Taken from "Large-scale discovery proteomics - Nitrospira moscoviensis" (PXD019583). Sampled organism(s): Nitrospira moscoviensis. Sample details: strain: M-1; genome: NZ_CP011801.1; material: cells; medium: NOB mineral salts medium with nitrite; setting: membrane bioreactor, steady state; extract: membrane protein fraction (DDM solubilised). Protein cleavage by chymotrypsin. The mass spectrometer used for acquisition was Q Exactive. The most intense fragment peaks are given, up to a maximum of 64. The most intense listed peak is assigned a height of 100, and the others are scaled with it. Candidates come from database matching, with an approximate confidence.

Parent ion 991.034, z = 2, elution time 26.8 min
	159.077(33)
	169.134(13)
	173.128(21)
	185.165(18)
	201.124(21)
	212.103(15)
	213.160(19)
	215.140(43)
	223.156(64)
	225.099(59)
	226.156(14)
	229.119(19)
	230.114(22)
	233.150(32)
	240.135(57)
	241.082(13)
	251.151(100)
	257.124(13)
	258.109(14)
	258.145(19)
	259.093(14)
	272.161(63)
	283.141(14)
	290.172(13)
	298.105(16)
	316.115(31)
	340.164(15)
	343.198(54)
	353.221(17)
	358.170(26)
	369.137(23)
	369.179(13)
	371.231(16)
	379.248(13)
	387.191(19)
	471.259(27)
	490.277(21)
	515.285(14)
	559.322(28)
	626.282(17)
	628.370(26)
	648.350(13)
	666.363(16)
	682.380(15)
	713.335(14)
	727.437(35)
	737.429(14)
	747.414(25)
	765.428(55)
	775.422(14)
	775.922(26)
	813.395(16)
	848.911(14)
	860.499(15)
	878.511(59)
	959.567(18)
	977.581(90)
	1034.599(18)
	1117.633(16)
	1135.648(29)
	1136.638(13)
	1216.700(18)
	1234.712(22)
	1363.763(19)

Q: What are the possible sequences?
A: HLKEGTVLVGTVEEGAAGTL (99%)

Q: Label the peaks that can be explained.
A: 251.151 b2, 977.581 b9, 223.156 a2, 272.161 y3-H2O, 878.511 b8, 240.135 int. KE-H2O, 765.428 b7, 343.198 y4-H2O, 215.140 y2-H2O, 159.077 int. GT, 233.150 y2, 316.115 int. EEG, 1135.648 b11, 559.322 b11-H2O(2+), 471.259 y6-H2O, 775.922 b15(2+)+i, 747.414 b7-H2O, 230.114 int. AGT, 1234.712 b12, 201.124 int. TV, 173.128 int. TV-CO, 490.277 b4-H2O, 258.145 int. KE, 213.160 int. VL, 1363.763 b13, 229.119 int. VE, 387.191 int. EGTV, 959.567 b9-H2O, 1034.599 b10, 1216.700 b12-H2O, 185.165 int. VL-CO, 353.221 int. LKE-H2O, 1117.633 b11-H2O, 298.105 int. EEG-H2O, 666.363 b6, 371.231 int. LKE, 860.499 b8-H2O, 212.103 int. AGT-H2O, 682.380 b13(2+), 775.422 b15(2+), 258.109 int. EGA, 737.429 a7, 259.093 int. EE, 241.082 int. EE-H2O, 648.350 b6-H2O, 257.124 int. GAAG, 290.172 y3, 379.248 b3

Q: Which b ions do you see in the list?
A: b2, b3, b6, b7, b8, b9, b10, b11, b12, b13 and b15.

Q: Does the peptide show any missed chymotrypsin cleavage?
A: 2 skipped, after L2 and L8.

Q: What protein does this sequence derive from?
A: DUF481 domain-containing protein (NITMOv2_0200, A0A0K2G6T4), residues 80 to 99.